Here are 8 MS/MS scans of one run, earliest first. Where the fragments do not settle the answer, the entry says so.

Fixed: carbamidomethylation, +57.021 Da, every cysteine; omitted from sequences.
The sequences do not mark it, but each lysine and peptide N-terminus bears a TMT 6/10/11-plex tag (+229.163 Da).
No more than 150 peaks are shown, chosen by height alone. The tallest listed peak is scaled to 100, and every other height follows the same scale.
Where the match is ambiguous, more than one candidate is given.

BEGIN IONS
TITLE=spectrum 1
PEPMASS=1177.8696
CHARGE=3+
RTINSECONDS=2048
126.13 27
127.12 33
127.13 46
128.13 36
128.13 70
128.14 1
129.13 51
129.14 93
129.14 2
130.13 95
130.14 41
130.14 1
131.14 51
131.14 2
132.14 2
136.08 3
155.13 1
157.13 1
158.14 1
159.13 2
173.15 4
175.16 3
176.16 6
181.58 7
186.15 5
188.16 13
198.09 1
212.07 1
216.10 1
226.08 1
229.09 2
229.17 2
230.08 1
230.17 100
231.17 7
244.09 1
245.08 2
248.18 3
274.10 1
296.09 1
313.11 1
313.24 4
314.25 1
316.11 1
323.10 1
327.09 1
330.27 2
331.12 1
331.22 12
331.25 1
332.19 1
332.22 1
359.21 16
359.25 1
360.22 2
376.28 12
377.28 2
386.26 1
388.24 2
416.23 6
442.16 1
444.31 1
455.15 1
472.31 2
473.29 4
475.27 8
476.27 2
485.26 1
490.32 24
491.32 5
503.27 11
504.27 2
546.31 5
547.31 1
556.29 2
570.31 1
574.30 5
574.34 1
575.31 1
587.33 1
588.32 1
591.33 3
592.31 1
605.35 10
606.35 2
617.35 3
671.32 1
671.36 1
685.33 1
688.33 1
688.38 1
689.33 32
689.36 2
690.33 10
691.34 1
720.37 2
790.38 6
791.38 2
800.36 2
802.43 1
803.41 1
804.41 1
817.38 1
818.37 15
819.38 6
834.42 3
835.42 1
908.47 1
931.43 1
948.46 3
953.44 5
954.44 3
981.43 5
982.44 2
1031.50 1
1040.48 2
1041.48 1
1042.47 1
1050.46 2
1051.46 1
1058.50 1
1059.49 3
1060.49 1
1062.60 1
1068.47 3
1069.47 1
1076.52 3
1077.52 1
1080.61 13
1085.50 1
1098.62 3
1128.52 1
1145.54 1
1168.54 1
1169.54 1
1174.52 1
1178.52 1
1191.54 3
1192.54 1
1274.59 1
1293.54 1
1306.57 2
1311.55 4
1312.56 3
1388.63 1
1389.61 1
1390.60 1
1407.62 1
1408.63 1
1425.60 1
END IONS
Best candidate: EGSADEYSQDNNNNKTDDQNNDDNK, 99%
Theoretical neutral mass: 3530.5874 Da | Share of listed intensity explained: 90% | Bonds covered: 21 of 24 | Residues the ladder does not order: N12-K15
What each peak is: tag ion 230.17; tag reporter 130.13; tag reporter 129.14; tag reporter 128.13; tag reporter 131.14; tag reporter 129.13; tag reporter 127.13; tag reporter 130.14; tag reporter 128.13; tag reporter 127.12; b5 689.33; tag reporter 126.13; y2 490.32; b1 359.21; b6 818.37; a1 331.22; y1 376.28; b3 503.27; b5 isotope 690.33; y3 605.35; a3 475.27; tag ion isotope 231.17; b2 416.23; a6 790.38; b6 isotope 819.38; y2 isotope 491.32; b7 981.43; a4 546.31; a7 953.44; b4 574.30; b10 1311.55; y2-NH3 473.29; y7 1076.52; y6 948.46; b10 isotope 1312.56; imm Y 136.08; a7 isotope 954.44; y7-NH3 1059.49; y8 1191.54; b8 1068.47; y5 834.42; b7 isotope 982.44; y4 720.37; b3 isotope 504.27; y3 isotope 606.35; b6-H2O 800.36; b1 isotope 360.22; a6 isotope 791.38; NN internal 229.09; tag reporter 129.14; a8 1040.48; KTDD internal 689.36; y1 isotope 377.28; a2 388.24; y2-H2O 472.31; DE internal 245.08; tag reporter isotope 132.14; b4-H2O 556.29; b8-H2O 1050.46; y9 1306.57; a3 isotope 476.27; tag reporter 131.14; SQD internal 331.12; y8 isotope 1192.54; b4 isotope 575.31; a8 isotope 1041.48; y6-NH3 931.43; tag reporter 128.14; y5-NH3 817.38; b3-H2O 485.26; b5-H2O 671.32; a1 isotope 332.22; SQD-H2O internal 313.11; y8-NH3 1174.52; DN internal 230.08; SQ internal 216.10; y7-NH3 isotope 1060.49; y10 1407.62; a8 2nd isotope 1042.47; a4 isotope 547.31; SQ-H2O internal 198.09; y3-NH3 588.32; b10-H2O 1293.54; y5 isotope 835.42; b8 isotope 1069.47; y7-H2O 1058.50; y10-H2O 1389.61; SAD internal 274.10; y7 isotope 1077.52; KTD internal 574.34; tag reporter 130.14; NKTD internal 688.38; y10 isotope 1408.63; y3-H2O 587.33; y1-NH3 359.25; b8-H2O isotope 1051.46; y10-H2O isotope 1390.60; ADE internal 316.11; b11 1425.60; QD internal 244.09; b5 2nd isotope 691.34; y16 2+ 1168.54

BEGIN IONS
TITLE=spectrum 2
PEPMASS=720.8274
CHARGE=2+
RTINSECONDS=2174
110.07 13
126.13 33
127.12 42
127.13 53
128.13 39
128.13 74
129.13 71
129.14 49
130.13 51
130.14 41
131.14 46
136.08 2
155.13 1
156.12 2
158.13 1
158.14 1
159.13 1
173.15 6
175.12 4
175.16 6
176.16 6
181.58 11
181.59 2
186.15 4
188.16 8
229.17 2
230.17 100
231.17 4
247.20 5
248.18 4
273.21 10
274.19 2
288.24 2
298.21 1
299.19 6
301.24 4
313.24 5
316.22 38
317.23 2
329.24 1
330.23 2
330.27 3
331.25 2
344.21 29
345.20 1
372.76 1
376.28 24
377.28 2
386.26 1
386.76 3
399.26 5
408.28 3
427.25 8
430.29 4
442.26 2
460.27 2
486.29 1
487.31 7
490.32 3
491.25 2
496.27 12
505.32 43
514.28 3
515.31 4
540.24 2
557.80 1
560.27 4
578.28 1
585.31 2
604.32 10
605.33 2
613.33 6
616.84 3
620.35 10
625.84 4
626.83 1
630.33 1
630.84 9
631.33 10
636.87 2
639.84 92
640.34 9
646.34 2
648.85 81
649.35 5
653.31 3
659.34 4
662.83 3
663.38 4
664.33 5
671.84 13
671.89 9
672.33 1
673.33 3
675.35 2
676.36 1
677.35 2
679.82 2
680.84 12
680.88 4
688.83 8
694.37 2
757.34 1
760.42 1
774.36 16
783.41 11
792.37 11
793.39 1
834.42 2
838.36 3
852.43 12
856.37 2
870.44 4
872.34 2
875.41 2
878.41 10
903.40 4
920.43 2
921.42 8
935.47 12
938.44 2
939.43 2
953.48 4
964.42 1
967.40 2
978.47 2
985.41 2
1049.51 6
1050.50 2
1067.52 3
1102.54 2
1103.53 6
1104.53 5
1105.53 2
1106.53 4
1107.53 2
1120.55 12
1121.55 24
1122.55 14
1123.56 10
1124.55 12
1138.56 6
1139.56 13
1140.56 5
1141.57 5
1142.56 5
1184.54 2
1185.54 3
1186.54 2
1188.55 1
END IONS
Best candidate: NM[+15.9949]S[+79.9663]YDEK, 99%
Theoretical neutral mass: 1439.6409 Da | Share of listed intensity explained: 54% | Bonds covered: 6 of 6 | Residues the ladder does not order: none
What each peak is: tag ion 230.17; tag reporter 128.13; tag reporter 129.13; tag reporter 127.13; tag reporter 130.13; tag reporter 129.14; tag reporter 131.14; y2 505.32; tag reporter 127.12; tag reporter 130.14; tag reporter 128.13; a1 316.22; tag reporter 126.13; b1 344.21; y1 376.28; parent-H3PO4 2+ 671.84; y5-H3PO4 852.43; y4 783.41; y3 620.35; parent-CH4SO 2+ 688.83; b2-CH4SO 427.25; y2-H2O 487.31; b3-H3PO4 560.27; tag ion isotope 231.17; b5-H3PO4 838.36; imm Y 136.08; b5-CH4SO 872.34; b2 491.25; y1 isotope 377.28; b6-H3PO4 967.40

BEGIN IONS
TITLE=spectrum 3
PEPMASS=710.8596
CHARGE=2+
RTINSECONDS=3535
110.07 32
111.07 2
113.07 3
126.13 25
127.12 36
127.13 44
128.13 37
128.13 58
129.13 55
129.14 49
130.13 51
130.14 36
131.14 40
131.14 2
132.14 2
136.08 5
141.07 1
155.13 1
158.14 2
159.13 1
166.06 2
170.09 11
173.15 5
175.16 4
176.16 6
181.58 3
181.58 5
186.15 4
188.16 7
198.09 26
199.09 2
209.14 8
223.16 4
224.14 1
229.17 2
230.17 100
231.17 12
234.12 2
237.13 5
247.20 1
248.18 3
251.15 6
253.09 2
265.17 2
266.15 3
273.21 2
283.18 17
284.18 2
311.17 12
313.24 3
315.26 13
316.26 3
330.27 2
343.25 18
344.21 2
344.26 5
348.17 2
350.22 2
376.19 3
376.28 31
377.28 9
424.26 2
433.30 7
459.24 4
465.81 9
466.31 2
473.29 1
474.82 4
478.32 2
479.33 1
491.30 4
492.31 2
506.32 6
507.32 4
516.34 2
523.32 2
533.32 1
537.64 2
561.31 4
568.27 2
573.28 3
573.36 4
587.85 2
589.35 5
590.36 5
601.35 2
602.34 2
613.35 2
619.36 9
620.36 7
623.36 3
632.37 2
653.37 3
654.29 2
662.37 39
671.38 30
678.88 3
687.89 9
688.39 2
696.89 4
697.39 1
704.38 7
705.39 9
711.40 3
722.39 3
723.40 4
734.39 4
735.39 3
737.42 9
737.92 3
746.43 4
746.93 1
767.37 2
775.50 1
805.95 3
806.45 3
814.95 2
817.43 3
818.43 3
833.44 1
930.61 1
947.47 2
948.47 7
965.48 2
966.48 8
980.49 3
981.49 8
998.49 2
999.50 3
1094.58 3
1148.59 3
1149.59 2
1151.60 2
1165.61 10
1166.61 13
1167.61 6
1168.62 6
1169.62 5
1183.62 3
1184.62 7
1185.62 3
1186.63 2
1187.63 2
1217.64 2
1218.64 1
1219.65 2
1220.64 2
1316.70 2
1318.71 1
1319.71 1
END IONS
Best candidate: LYT[+79.9663]DQDK, 99%
Theoretical neutral mass: 1419.7053 Da | Share of listed intensity explained: 57% | Bonds covered: 6 of 6 | Residues the ladder does not order: none
What each peak is: tag ion 230.17; tag reporter 128.13; tag reporter 129.13; tag reporter 130.13; tag reporter 129.14; tag reporter 127.13; tag reporter 131.14; tag reporter 128.13; tag reporter 127.12; tag reporter 130.14; y1 376.28; tag reporter 126.13; b1 343.25; a1 315.26; tag ion isotope 231.17; y3 619.36; y1 isotope 377.28; y3 isotope 620.36; b4-H3PO4 704.38; b2 506.32; imm Y 136.08; b1 isotope 344.26; b3-H3PO4 589.35; b2 isotope 507.32; y2 491.30; y4 734.39; a1 isotope 316.26; y4 isotope 735.39; y5-H3PO4 817.43; y6-H3PO4 980.49; b6-H3PO4 947.47; y3-H2O 601.35; tag reporter 131.14; a2 478.32; y2 isotope 492.31; y3-NH3 602.34; tag reporter isotope 132.14; y2-H2O 473.29

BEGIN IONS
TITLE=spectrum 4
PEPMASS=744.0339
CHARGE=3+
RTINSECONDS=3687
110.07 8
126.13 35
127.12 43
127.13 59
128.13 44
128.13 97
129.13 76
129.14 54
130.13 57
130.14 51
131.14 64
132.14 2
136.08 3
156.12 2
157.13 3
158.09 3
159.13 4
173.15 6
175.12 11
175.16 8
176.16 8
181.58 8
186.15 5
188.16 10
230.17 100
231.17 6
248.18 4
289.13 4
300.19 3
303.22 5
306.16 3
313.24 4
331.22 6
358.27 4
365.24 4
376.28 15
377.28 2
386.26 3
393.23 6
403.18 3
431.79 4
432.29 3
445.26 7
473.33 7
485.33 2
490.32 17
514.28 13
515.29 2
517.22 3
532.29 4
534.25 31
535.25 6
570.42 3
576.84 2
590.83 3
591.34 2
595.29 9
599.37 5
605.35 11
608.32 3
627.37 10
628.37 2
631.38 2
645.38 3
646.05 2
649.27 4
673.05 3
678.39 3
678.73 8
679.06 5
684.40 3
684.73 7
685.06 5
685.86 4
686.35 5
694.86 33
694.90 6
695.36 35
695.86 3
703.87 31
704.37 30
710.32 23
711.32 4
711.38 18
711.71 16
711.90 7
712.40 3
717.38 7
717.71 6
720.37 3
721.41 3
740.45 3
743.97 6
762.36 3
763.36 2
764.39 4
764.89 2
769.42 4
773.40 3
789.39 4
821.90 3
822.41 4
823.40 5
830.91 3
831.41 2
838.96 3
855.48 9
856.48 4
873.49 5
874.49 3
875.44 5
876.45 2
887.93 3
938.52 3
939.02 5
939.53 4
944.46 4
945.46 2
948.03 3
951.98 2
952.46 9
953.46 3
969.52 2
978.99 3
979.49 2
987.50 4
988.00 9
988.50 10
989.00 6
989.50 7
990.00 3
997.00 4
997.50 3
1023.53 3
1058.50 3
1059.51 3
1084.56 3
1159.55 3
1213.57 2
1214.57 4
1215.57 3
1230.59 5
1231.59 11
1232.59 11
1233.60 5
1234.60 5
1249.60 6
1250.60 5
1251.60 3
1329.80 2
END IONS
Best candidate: YSDDIKYS[+79.9663]DDNK, 99%
Theoretical neutral mass: 2229.0811 Da | Share of listed intensity explained: 58% | Bonds covered: 9 of 11 | Residues the ladder does not order: S2-D3, Y7-S8
What each peak is: tag ion 230.17; tag reporter 128.13; tag reporter 129.13; tag reporter 131.14; tag reporter 127.13; tag reporter 130.13; tag reporter 129.14; tag reporter 130.14; tag reporter 128.13; tag reporter 127.12; tag reporter 126.13; b4 710.32; parent-H3PO4 3+ 711.38; y2 490.32; parent-H3PO4 3+ isotope 711.71; y1 376.28; y3 605.35; b3 595.29; y6-H3PO4 952.46; y8-H3PO4 2+ 711.90; tag ion isotope 231.17; b1 393.23; b5 823.40; b9-H3PO4 2+ 764.39; y9-H3PO4 2+ 769.42; y5-H3PO4 789.39; a1 365.24; b4 isotope 711.32; y1-H2O 358.27; b10-H3PO4 2+ isotope 822.41; b6 2+ 590.83; y4 720.37; imm Y 136.08; b10-H3PO4 2+ 821.90; y6-H3PO4 isotope 953.46; y8-H3PO4 2+ isotope 712.40; b9-H3PO4 2+ isotope 764.89; y1 isotope 377.28; b6 2+ isotope 591.34; tag reporter isotope 132.14

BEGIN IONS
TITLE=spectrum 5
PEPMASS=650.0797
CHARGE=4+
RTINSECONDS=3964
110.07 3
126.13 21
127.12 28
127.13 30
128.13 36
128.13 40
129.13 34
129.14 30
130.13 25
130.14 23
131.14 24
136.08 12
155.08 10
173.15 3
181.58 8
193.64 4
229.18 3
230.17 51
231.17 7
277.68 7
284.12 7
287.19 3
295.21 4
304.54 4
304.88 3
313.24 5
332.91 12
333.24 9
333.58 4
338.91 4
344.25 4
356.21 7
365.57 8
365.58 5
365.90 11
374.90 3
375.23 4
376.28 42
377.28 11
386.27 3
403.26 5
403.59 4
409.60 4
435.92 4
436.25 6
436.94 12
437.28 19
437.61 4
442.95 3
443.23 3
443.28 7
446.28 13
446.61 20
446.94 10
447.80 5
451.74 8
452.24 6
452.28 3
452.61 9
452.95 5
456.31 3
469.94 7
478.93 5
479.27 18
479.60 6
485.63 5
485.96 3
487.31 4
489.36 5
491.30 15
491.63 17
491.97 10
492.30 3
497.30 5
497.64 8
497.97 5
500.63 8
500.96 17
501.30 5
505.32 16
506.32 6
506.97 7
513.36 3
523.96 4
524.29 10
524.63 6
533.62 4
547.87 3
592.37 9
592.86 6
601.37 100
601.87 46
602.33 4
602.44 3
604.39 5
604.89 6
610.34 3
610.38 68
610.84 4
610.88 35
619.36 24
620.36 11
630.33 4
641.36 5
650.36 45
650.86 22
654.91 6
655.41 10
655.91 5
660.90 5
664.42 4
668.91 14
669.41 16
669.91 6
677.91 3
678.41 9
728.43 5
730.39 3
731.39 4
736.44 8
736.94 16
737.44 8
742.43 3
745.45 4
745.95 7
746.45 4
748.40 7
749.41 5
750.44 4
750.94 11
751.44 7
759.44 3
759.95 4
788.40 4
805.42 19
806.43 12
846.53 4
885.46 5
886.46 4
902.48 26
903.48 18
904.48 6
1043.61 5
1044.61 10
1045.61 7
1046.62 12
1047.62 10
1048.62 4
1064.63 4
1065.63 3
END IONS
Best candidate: RVS[+79.9663]KISNEY[+79.9663]PGENEK, 75% / RVS[+79.9663]KIS[+79.9663]NEYPGENEK, 20%
What each peak is for the leading candidate: tag ion 230.17; y1 376.28; tag reporter 128.13; tag reporter 128.13; tag reporter 129.13; tag reporter 129.14; tag reporter 127.13; tag reporter 127.12; y6 902.48; tag reporter 130.13; y3 619.36; tag reporter 131.14; tag reporter 130.14; tag reporter 126.13; y5 805.42; y6 isotope 903.48; y2 505.32; imm Y 136.08; y5 isotope 806.43; y1 isotope 377.28; y3 isotope 620.36; y6 2+ 451.74; PGE internal 284.12; y4 748.40; tag ion isotope 231.17; b3-H3PO4 2+ 277.68; y6 2nd isotope 904.48; y2 isotope 506.32; y6 2+ isotope 452.24; y6-NH3 885.46; y4 isotope 749.41; y5-NH3 788.40; b5 3+ isotope 375.23; y3-NH3 602.33; b1 2+ 193.64; y2-H2O 487.31; y6-NH3 isotope 886.46; b5 3+ 374.90; y6-NH3 2+ 443.23; y4-H2O 730.39; b8-H3PO4 2+ 677.91; b1 386.27; b4-H3PO4 2+ 456.31

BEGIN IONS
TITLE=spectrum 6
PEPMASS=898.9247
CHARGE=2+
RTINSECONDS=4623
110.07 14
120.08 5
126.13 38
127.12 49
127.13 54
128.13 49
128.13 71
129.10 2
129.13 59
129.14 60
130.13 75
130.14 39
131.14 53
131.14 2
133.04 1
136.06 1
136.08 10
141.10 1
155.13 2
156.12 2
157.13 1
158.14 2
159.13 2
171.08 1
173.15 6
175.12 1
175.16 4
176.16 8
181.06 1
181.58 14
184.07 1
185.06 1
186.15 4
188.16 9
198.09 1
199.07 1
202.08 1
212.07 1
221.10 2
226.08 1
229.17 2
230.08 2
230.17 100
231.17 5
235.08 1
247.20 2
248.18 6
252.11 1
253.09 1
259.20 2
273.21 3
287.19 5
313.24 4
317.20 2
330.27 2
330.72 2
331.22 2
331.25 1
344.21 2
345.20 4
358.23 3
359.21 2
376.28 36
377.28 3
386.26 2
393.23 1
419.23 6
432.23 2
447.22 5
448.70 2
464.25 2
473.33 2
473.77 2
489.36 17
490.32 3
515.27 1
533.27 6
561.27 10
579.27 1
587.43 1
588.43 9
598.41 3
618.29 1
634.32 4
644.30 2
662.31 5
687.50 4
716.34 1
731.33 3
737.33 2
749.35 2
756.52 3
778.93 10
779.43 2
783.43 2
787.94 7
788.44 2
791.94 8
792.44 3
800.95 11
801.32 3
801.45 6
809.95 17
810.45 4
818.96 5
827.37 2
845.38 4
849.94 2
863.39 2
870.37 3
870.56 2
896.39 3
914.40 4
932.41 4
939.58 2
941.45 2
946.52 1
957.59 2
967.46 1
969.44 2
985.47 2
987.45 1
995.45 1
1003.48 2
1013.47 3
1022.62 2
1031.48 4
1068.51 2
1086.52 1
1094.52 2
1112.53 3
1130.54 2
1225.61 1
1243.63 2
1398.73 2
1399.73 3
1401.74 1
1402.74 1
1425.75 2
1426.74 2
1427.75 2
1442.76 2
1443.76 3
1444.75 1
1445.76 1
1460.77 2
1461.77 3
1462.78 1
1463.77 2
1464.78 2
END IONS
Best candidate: GCNTS[+79.9663]NS[+79.9663]VVLK, 70% / GCNT[+79.9663]SNS[+79.9663]VVLK, 30%
What each peak is for the leading candidate: tag ion 230.17; tag reporter 130.13; tag reporter 128.13; tag reporter 129.14; tag reporter 129.13; tag reporter 127.13; tag reporter 131.14; tag reporter 128.13; tag reporter 127.12; tag reporter 130.14; tag reporter 126.13; y1 376.28; y2 489.36; b3 561.27; y3 588.43; a2 419.23; a3 533.27; tag ion isotope 231.17; b1 287.19; b4 662.31; b2 447.22; a4 634.32; y4 687.50; b6-H3PO4 845.38; b5-H3PO4 731.33; y5-H3PO4 756.52; y1 isotope 377.28; b4-H2O 644.30; y6-H3PO4 870.56; a1 259.20; tag reporter 131.14; parent-H3PO4 2+ 849.94; imm C(cam) 133.04

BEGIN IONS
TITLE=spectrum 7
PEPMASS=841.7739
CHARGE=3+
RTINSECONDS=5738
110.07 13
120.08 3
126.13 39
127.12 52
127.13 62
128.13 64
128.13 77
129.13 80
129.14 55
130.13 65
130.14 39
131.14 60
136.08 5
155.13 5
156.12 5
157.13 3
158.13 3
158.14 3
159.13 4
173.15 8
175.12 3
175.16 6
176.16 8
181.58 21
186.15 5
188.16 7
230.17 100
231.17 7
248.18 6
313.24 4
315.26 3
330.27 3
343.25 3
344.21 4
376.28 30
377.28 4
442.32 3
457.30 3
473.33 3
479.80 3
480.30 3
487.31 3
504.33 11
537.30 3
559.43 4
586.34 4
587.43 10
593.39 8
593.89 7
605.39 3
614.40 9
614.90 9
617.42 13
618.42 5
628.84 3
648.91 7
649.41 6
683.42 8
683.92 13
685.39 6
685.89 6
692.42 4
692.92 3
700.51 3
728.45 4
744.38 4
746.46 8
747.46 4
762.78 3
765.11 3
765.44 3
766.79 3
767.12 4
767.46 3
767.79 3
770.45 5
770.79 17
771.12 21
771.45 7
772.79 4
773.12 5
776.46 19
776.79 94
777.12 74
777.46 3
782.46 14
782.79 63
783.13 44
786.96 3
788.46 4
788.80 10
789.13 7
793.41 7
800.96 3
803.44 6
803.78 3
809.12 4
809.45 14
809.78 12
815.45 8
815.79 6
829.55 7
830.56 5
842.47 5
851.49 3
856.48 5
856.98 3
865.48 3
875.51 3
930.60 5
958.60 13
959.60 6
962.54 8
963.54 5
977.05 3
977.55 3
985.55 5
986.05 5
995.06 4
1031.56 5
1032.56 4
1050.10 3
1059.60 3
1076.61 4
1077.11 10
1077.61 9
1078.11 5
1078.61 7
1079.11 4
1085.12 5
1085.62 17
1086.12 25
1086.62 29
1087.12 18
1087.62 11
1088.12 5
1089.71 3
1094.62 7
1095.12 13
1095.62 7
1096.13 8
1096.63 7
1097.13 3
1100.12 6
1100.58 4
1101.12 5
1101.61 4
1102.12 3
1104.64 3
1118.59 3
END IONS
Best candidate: KLEELRS[+79.9663]S[+79.9663]SEELQK, 60% / KLEELRS[+79.9663]SS[+79.9663]EELQK, 35%
What each peak is for the leading candidate: tag ion 230.17; tag reporter 129.13; tag reporter 128.13; tag reporter 130.13; tag reporter 128.13; tag reporter 127.13; tag reporter 131.14; tag reporter 129.14; tag reporter 127.12; tag reporter 126.13; tag reporter 130.14; y1 376.28; b4 958.60; y3 617.42; y2 504.33; b1 587.43; b6 2+ isotope 614.90; b6 2+ 614.40; y6 962.54; y4 746.46; b7-H3PO4 2+ 648.91; b3 829.55; tag ion isotope 231.17; b7-H3PO4 2+ isotope 649.41; b4 isotope 959.60; y6 isotope 963.54; y7-H3PO4 1031.56; a4 930.60; b3 isotope 830.56; y3 isotope 618.42; parent-H3PO4 3+ 809.12; y4-H2O 728.45; y4 isotope 747.46; y7-H3PO4 isotope 1032.56; y1 isotope 377.28; a1 559.43; y5 875.51; b2 700.51; b4 2+ 479.80; b6-H2O 2+ 605.39; b4 2+ isotope 480.30; y2-NH3 487.31

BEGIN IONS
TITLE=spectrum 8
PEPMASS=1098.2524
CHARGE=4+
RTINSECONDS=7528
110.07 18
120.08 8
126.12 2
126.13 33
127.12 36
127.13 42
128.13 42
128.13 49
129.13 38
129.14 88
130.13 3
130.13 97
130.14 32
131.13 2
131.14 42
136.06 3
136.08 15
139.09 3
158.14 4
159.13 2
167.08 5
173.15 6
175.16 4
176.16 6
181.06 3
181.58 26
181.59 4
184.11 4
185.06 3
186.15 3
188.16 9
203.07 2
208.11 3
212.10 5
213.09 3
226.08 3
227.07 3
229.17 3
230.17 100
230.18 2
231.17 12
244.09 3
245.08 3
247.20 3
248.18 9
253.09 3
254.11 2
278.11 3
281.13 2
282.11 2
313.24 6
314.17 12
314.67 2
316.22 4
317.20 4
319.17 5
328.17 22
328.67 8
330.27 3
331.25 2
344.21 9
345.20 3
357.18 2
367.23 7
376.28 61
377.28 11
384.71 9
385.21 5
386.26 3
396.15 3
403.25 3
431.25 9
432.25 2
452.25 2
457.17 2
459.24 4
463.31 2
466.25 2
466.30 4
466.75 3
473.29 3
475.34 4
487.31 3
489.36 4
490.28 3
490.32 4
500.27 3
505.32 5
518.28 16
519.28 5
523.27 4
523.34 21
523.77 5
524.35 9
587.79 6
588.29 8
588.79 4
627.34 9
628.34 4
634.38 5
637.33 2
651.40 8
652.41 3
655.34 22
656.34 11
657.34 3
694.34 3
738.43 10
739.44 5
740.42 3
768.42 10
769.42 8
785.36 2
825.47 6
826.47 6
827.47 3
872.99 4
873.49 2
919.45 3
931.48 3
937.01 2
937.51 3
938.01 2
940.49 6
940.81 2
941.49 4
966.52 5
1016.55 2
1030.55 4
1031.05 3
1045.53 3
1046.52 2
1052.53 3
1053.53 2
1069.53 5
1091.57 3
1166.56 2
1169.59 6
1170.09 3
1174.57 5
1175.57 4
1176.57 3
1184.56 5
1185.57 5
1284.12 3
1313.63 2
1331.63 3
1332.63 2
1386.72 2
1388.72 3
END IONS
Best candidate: NSSHLYNEIVKEGEYDNDDS[+79.9663]PNFDEDSSQFK, 90% / NSSHLYNEIVKEGEY[+79.9663]DNDDSPNFDEDSSQFK, 10%
Theoretical neutral mass: 4388.9843 Da | Share of listed intensity explained: 81% | Bonds covered: 19 of 30 | Residues the ladder does not order: I9-V10, K11-E12, G13-N22
What each peak is for the leading candidate: tag ion 230.17; tag reporter 130.13; tag reporter 129.14; y1 376.28; tag reporter 128.13; tag reporter 127.13; tag reporter 131.14; tag reporter 128.13; tag reporter 129.13; tag reporter 127.12; tag reporter 126.13; tag reporter 130.14; b4 2+ 328.17; b4 655.34; y2 523.34; imm H 110.07; b3 518.28; imm Y 136.08; tag ion isotope 231.17; y1 isotope 377.28; b4 isotope 656.34; b5 768.42; y4 738.43; b1 344.21; b5 2+ 384.71; a4 627.34; y2 isotope 524.35; b2 431.25; imm F 120.08; b4 2+ isotope 328.67; y3 651.40; b8 2+ isotope 588.29; b5 isotope 769.42; b8 2+ 587.79; y6 940.49; y5 825.47; y8 1184.56; y7 1069.53; b3 isotope 519.28; b5 2+ isotope 385.21; PN internal 212.10; b8 1174.57; y8 isotope 1185.57; b4-H2O 2+ 319.17; b7 2+ isotope 523.77; y3-NH3 634.38; y4 isotope 739.44; b8 isotope 1175.57; y6 isotope 941.49; b8 2+ 2nd isotope 588.79; b7 2+ 523.27; PN-CO internal 184.11; a4 isotope 628.34; a1 316.22; NE internal 244.09; b6 931.48; b7 1045.53; y9 1331.63; DE internal 245.08; KE internal 487.31; b4 2nd isotope 657.34; b12 2+ isotope 937.51; a3 490.28; DE-H2O internal 227.07; NE-H2O internal 226.08; a5 740.42; a2 403.25; YN internal 278.11; b8 2nd isotope 1176.57; b3-H2O 500.27; y3 isotope 652.41; tag reporter 130.13; DS-H2O internal 185.06; b12 2+ 937.01; b2 isotope 432.25; y9-H2O 1313.63; b4-H2O 637.33; DS internal 203.07; b6 2+ 466.25; tag reporter 126.12; tag reporter 131.13; y9 isotope 1332.63; y8-H2O 1166.56; b10 1386.72; NEI internal 357.18; b12 2+ 2nd isotope 938.01

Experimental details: In terms of species, the sample is from Plasmodium falciparum 3D7. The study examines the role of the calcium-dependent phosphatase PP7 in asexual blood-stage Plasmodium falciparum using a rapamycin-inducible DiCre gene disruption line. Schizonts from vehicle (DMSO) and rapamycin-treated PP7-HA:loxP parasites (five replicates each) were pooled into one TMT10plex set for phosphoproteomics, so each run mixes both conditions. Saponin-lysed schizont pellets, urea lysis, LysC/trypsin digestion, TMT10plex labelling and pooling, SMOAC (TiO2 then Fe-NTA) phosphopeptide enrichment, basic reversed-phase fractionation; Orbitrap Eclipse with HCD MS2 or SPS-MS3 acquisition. Sample details: strain: 3D7 DiCre PP7-HA:loxP; material: schizonts (saponin-lysed parasite pellet); medium: RPMI 1640 with Albumax II in human erythrocytes; extract: SMOAC phosphopeptide enrichment, basic reversed-phase fractionation; tmt channels: vehicle (DMSO) vs rapamycin-induced PP7 disruption, 5 each; fraction: fraction 4. Protein digestion was performed with trypsin. Instrument = Orbitrap Eclipse; fragmentation = HCD.